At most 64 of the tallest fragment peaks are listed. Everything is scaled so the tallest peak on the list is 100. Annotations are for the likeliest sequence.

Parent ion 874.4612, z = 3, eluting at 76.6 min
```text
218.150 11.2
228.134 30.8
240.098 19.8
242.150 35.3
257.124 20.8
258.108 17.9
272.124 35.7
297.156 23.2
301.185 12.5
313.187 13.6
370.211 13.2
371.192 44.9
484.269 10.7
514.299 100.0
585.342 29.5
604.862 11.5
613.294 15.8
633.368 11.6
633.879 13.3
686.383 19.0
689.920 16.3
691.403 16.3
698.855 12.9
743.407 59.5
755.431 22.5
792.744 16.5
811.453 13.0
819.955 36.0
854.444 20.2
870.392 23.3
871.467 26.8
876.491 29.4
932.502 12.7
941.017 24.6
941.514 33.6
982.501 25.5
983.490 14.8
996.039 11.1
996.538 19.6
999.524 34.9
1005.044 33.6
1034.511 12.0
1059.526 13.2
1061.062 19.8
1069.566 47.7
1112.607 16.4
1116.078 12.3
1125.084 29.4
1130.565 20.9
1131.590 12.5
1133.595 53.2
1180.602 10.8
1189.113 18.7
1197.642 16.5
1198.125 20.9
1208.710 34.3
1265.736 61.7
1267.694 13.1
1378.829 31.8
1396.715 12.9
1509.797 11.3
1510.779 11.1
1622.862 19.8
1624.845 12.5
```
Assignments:
ion	m/z
y2	218.150
b2	228.134
internal QE-H2O	240.098
internal LQ	242.150
internal QQ	257.124
internal QE	258.108
internal PAQ	297.156
internal LQQ	370.211
internal QEI	371.192
y5	514.299
y6	585.342
b5	613.294
y7	686.383
y13^2	691.403
b11^2	698.855
y8	743.407
y14^2	755.431
y15-NH3^2	811.453
y15^2	819.955
y9-NH3	854.444
b7	870.392
y9	871.467
y16^2	876.491
y17-NH3^2	932.502
y17^2	941.017
y17^2 isotope	941.514
y10-NH3	982.501
b8	983.490
y18-H2O^2	996.039
y18-NH3^2	996.538
y10	999.524
y18^2	1005.044
y19-NH3^2	1061.062
y19^2	1069.566
y11	1112.607
y20-NH3^2	1125.084
y20^2	1133.595
y21-NH3^2	1189.113
y21^2	1197.642
b13	1622.862
Best hit: (carb)-ALQQEQEIEQRLLQQGTAPAQAK (almost certain)
PTMs: carbamylation on the N-terminus
Theoretical neutral mass: 2620.3569 Da
Precursor error: +1.9 ppm
Explained intensity: 71%
Cleavages seen: 18 of 22
Protein match: Transcriptional repressor p66-alpha (GATAD2A, Q86YP4)
Order not fixed by the main ion series: A1-L2, P19-Q21, A22-K23

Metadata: This sample is of Homo sapiens origin. Sample details: strain: U2OS; treatment: untreated; time: 0 h; extract: His10-SUMO-2 conjugate purification (denaturing). Protein cleavage by trypsin. Note that fragmentation was by HCD.